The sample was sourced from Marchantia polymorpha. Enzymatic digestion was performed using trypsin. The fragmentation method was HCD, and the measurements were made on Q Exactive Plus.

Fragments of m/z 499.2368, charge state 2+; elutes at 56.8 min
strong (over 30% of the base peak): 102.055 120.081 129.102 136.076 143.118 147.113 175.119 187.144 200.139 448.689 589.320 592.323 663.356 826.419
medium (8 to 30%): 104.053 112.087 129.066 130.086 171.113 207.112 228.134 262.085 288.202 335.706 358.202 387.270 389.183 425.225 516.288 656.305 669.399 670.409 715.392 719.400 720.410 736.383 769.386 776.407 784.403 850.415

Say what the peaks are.
| m/z | ion |
|---|---|
| 102.06 | imm. E |
| 104.05 | imm. M |
| 120.08 | imm. F |
| 129.10 | y1-H2O |
| 130.09 | y1-NH3 |
| 147.11 | y1 |
| 262.09 | b2 |
| 589.32 | y5 |
| 736.38 | y6 |

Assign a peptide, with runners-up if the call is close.
M[Oxidation]NFAEIEK 0.99

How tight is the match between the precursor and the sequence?
The expected m/z is 499.2366, making the error +0.4 ppm.

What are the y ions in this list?
y1, y5 and y6.

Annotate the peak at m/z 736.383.
The ion y6 gives the peak at m/z 736.383; it corresponds to the last 6 residues (FAEIEK), charge 1+.